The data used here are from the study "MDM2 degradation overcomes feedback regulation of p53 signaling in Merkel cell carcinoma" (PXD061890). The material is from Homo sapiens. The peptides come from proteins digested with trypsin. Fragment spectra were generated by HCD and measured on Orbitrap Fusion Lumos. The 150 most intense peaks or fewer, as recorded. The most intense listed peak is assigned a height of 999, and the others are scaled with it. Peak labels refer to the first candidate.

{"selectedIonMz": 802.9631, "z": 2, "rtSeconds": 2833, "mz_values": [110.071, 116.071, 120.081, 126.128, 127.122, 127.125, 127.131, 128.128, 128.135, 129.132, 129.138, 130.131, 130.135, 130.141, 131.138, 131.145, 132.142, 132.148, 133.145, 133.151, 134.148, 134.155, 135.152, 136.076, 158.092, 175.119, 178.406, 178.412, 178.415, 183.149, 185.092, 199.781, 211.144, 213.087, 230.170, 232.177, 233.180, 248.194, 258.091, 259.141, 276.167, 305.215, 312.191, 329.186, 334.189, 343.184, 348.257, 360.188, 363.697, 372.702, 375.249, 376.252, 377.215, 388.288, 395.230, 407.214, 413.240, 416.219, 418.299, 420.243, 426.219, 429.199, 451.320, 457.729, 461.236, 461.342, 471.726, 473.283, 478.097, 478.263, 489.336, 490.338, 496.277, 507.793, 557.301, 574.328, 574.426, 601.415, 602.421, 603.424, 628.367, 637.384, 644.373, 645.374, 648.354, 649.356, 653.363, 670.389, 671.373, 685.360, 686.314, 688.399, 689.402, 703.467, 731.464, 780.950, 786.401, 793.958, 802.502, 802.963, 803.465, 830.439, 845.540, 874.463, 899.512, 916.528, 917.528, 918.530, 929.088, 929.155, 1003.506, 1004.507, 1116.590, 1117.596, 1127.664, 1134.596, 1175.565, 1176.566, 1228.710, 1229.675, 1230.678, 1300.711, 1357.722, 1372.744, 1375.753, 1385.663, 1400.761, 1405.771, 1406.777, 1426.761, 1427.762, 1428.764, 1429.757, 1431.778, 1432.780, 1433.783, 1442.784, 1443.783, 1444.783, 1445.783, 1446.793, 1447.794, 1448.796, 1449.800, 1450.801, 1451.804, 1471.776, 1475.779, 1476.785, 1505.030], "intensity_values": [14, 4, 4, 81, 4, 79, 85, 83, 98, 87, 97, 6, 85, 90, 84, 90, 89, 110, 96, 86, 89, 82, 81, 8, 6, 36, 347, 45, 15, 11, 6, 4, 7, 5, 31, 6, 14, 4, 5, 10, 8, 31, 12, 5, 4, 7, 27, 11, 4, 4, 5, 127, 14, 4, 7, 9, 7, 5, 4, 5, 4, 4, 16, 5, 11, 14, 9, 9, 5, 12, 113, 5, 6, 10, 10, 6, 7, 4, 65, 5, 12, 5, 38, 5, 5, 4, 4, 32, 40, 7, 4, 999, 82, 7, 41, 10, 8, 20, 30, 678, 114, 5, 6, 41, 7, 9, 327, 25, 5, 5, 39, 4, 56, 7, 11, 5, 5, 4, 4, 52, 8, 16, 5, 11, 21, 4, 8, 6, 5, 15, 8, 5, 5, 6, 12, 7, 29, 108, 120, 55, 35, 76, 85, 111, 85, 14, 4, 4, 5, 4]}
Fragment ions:
y1 +R: 175.119
y2 +T: 276.167
y3 +T: 377.215
y4 +T: 478.263
y6 +PL: 688.399
y8 +AD: 874.463
y9 +E: 1003.506
y10 +I: 1116.590
y11 +I: 1229.675
b1 +(+304.21)-A: 376.252
b2 +I: 489.336
b3 +I: 602.421
b4 +E: 731.464
b6 +AD: 917.528
b8 +PL: 1127.664
b9 +T: 1228.710
y1-NH3: 158.092
y2-NH3: 259.141
y3-NH3: 360.188
y4-NH3: 461.236
y6-H2O: 670.389
y6-NH3: 671.373
y7-NH3: 786.401
b6-H2O: 899.512
a1: 348.257
a2: 461.342
a3: 574.426
a4: 703.467
p-H2O 2+: 793.958
p 2+: 802.963
int PL-CO: 183.149
int DP-CO: 185.092
int PL: 211.144
int DP: 213.087
int PLT: 312.191
int PLTT: 413.240
int IEAD: 429.199
tag ion: 305.215
tag reporter: 126.128
tag reporter: 127.122
tag reporter: 127.125
tag reporter: 127.131
tag reporter: 128.128
tag reporter: 128.135
tag reporter: 129.132
tag reporter: 129.138
tag reporter: 130.131
tag reporter: 130.135
tag reporter: 130.141
tag reporter: 131.138
tag reporter: 131.145
tag reporter: 132.142
tag reporter: 132.148
tag reporter: 133.145
tag reporter: 133.151
tag reporter: 134.148
tag reporter: 134.155
tag reporter: 135.152
b2 13C: 490.338
b3 13C: 603.424
y6 13C: 689.402
p 2+ 13C: 803.465
b6 13C: 918.530
y9 13C: 1004.507
y10 13C: 1117.596
y11 13C: 1230.678
Possible identities:
#1 (+304.21)-AIIEADPLTTTR | high
Chemical formula: C64[13C]7H122N16[15N]2O23; Mass error: +0.7 ppm; Matched intensity: 74%; Cleavages seen: 9 of 11; Protein's organism: Homo sapiens; Order taken from the database: A5-D6, P7-L8